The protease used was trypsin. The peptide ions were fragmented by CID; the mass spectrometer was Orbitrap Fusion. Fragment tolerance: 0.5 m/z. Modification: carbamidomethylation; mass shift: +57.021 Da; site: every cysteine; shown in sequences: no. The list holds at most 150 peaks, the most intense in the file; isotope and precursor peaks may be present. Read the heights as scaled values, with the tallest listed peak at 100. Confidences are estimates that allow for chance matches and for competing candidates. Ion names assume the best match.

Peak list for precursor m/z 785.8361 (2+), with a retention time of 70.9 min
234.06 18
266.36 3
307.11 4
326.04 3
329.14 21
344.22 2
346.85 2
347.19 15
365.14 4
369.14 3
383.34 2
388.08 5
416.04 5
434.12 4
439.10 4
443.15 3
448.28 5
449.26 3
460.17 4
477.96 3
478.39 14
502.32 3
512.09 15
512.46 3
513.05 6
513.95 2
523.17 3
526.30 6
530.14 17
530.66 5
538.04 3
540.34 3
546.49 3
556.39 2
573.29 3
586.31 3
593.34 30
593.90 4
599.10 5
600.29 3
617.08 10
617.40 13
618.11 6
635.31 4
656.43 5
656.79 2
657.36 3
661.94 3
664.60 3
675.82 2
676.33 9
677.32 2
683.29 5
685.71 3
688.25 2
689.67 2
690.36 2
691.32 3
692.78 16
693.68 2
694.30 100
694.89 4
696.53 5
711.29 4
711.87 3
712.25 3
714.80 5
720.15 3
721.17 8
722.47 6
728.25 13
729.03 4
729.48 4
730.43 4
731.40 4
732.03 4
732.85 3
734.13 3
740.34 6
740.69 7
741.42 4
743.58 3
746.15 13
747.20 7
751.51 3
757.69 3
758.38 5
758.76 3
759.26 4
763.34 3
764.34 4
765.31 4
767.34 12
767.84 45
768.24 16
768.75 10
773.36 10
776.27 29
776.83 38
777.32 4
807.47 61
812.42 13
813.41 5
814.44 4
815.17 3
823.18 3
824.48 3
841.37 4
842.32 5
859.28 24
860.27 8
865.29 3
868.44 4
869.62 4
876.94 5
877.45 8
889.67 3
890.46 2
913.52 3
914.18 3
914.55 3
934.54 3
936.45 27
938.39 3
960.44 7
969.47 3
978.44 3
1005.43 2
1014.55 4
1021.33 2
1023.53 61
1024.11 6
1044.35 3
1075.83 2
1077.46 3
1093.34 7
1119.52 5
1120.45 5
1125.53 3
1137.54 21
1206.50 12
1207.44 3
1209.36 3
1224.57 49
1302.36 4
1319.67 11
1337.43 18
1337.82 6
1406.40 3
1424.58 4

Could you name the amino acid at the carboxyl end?
The residue is lysine (K).

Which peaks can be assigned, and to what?
* 234.06 = y(2)
* 478.39 = y(4)
* 593.34 = y(5)
* 694.30 = y(6)
* 807.47 = y(7)
* 936.45 = y(8)
* 1023.53 = y(9)
* 1137.54 = y(10)
* 1224.57 = y(11)
* 692.78 = y(12)^2
* 434.12 = b(4)
* 764.34 = b(7)
* 877.45 = b(8)
* 978.44 = b(9)
* 1093.34 = b(10)
* 1337.43 = b(12)
* 676.33 = y(6)-H2O
* 1119.52 = y(10)-H2O
* 329.14 = b(3)-H2O
* 416.04 = b(4)-H2O
* 530.14 = b(5)-H2O
* 617.08 = b(6)-H2O
* 746.15 = b(7)-H2O
* 859.28 = b(8)-H2O
* 960.44 = b(9)-H2O
* 347.19 = y(3) or b(3)
* 1206.50 = b(11)-H2O or y(11)-H2O
* 776.83 = prec-H2O^2

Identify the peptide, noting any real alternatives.
EGCSNSEITDMISK
How sure: 0.99